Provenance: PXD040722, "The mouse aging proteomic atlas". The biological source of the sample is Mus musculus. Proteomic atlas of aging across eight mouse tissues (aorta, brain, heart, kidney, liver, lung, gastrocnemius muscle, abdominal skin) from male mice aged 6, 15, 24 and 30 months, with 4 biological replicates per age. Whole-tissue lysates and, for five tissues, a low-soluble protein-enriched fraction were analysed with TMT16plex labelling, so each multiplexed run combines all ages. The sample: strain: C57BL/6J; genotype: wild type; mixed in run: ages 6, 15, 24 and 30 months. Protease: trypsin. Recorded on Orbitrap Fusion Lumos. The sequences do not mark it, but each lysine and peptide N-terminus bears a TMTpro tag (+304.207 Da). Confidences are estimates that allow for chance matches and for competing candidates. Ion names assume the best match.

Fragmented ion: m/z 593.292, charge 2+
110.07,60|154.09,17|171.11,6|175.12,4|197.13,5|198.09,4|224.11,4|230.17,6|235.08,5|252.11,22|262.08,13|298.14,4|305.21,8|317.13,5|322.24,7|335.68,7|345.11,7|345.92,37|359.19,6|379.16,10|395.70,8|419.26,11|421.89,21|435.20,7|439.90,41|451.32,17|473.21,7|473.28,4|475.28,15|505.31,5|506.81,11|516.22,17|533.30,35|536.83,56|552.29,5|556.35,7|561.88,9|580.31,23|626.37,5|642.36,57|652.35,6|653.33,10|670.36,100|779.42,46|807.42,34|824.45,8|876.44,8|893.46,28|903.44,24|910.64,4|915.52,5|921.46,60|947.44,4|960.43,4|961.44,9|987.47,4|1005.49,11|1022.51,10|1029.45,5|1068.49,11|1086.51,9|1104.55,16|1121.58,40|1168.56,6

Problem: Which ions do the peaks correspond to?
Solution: 379.16 [y3 +NM(ox)V], 516.22 [y4 +H], 419.26 [b1 +N], 533.30 [b2 +N], 670.36 [b3 +H], 807.42 [b4 +H], 921.46 [b5 +N], 1068.49 [b6 +M(ox)], 652.35 [b3-18], 653.33 [b3-17], 395.70 [b4-17^2], 903.44 [b5-18], 505.31 [a2], 642.36 [a3], 779.42 [a4], 893.46 [a5], 224.11 [internal-NH-28], 252.11 [internal-NH], 262.08 [internal-NM(ox)], 110.07 [immonium H], 305.21 [tag ion]

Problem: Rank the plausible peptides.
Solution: NNHHNM(ox)V
Est. probability: 0.99

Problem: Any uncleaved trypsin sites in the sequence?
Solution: No site was missed.

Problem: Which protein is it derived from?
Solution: Phospholipid phosphatase 3 (Plpp3, Q99JY8), residues 306 to 312.

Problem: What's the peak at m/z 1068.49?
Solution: Assignment for m/z 1068.49: b6, i.e. the first 6 residues (NNHHNM), charge 1+.